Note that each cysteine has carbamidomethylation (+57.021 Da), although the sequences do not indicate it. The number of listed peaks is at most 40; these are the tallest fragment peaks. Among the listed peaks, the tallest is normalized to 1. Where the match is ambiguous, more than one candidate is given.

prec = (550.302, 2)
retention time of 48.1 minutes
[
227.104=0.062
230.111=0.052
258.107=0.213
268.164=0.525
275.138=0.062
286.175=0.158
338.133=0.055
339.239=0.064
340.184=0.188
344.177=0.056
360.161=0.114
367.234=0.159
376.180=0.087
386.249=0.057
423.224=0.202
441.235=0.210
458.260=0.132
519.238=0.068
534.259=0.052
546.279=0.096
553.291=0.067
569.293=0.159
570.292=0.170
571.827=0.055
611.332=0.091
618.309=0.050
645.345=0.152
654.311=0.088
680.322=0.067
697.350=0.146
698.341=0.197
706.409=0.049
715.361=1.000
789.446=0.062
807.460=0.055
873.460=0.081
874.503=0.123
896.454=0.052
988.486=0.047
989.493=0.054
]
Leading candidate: ALTVPELTQQ
Conf.: high, 99%
Chemical formula: C48H82N12O17 | Monoisotopic mass: 1098.5921 Da | Bonds covered: 6 of 9 | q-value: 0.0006
Matched peaks:
[
227.104=0.062 [int PE]
230.111=0.052 [int TQ]
258.107=0.213 [y2-NH3]
268.164=0.525 [b3-H2O]
275.138=0.062 [y2]
286.175=0.158 [b3]
338.133=0.055 [none]
339.239=0.064 [none]
340.184=0.188 [int PEL]
344.177=0.056 [none]
360.161=0.114 [none]
367.234=0.159 [b4-H2O]
376.180=0.087 [y3]
386.249=0.057 [none]
423.224=0.202 [none]
441.235=0.210 [int PELT]
458.260=0.132 [none]
519.238=0.068 [none]
534.259=0.052 [none]
546.279=0.096 [none]
553.291=0.067 [none]
569.293=0.159 [int PELTQ]
570.292=0.170 [none]
571.827=0.055 [none]
611.332=0.091 [b6]
618.309=0.050 [y5]
645.345=0.152 [none]
654.311=0.088 [none]
680.322=0.067 [none]
697.350=0.146 [y6-H2O]
698.341=0.197 [y6-NH3]
706.409=0.049 [b7-H2O]
715.361=1.000 [y6]
789.446=0.062 [none]
807.460=0.055 [b8-H2O]
873.460=0.081 [none]
874.503=0.123 [none]
896.454=0.052 [none]
988.486=0.047 [none]
989.493=0.054 [none]
]

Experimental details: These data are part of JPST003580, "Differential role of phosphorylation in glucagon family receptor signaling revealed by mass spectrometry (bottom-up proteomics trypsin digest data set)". Derived from Homo sapiens. Sample details: strain: FreeStyle 293-F; material: cells; treatment: glucagon (1-29); dose: 1 µM; time: 10 min. The digesting enzyme was trypsin.